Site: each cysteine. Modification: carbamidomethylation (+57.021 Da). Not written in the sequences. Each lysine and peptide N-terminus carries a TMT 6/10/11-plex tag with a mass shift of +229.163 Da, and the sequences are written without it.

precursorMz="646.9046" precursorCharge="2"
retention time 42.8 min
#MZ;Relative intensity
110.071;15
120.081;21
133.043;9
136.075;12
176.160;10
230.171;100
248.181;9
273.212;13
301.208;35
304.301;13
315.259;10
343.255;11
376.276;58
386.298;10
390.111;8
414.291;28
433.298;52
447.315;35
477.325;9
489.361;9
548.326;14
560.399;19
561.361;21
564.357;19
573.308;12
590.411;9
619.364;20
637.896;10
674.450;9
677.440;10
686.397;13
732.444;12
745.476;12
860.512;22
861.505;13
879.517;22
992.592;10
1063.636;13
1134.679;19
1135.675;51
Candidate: AIFLADGK
Reliability: 99%
Formula: C55[13C]8H103N11[15N]2O15; Theoretical neutral mass: 1291.7906 Da; Backbone bonds with an ion: 7 of 7; From protein: Coronin-1B (Coro1b, O89046); Neutral mass: 1291.795 Da; Order not fixed by the main ion series: none
Peak identities: Imm-F (120.081); whole tag (230.171); a1 (273.212); b1 (301.208); y1 (376.276); a2 (386.298); b2 (414.291); y2 (433.298); y3 (548.326); b3 (561.361); y4 (619.364); precursor-H2O++ (637.896); b4 (674.450); y5 (732.444); b5 (745.476); b6 (860.512); y6-H2O (861.505); y6 (879.517); y7 (992.592)

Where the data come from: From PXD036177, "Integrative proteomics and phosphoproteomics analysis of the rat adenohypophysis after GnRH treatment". This one is from Rattus norvegicus. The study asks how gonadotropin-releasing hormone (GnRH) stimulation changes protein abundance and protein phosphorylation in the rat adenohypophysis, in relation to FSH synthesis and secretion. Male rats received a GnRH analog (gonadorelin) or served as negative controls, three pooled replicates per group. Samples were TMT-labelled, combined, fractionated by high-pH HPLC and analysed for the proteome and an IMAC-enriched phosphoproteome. Experimental condition: material: adenohypophysis; multiplexed conditions: negative control and GnRH (gonadorelin) treated. The protease used was trypsin. Note that the data were acquired on Q Exactive HF with HCD fragmentation.